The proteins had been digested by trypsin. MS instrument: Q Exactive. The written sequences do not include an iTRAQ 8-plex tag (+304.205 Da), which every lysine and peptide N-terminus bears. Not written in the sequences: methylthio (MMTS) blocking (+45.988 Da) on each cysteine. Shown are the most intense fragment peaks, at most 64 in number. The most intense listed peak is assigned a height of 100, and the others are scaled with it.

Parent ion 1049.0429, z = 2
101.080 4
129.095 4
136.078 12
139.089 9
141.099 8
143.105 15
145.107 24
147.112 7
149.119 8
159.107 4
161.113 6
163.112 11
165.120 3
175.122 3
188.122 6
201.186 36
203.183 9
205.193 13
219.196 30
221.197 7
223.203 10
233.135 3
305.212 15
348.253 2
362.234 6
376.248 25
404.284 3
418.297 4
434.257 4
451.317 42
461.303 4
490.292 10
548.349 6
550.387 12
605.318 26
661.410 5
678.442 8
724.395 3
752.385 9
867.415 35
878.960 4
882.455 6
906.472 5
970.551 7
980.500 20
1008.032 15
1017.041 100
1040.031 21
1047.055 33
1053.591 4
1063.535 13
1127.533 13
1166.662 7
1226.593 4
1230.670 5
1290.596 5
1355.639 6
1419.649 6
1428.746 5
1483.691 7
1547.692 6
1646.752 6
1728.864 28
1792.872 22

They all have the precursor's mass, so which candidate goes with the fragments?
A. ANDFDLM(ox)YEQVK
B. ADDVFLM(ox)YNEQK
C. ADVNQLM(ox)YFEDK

Candidate A, ANDFDLM(ox)YEQVK.

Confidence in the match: very high, 99%
Labelled peaks:
136.078  imm(Y)
305.212  whole tag
348.253  a1
376.248  b1
451.317  y1
490.292  b2
550.387  y2
605.318  b3
661.410  y3-NH3
678.442  y3
724.395  a4
752.385  b4
867.415  b5
970.551  y5
980.500  b6
1017.041  precursor-CH4SO²⁺
1040.031  precursor-H2O²⁺
1053.591  y6-CH4SO
1063.535  b7-CH4SO
1127.533  b7
1226.593  b8-CH4SO
1230.670  y7
1290.596  b8
1355.639  b9-CH4SO
1419.649  b9
1483.691  b10-CH4SO
1547.692  b10
1646.752  b11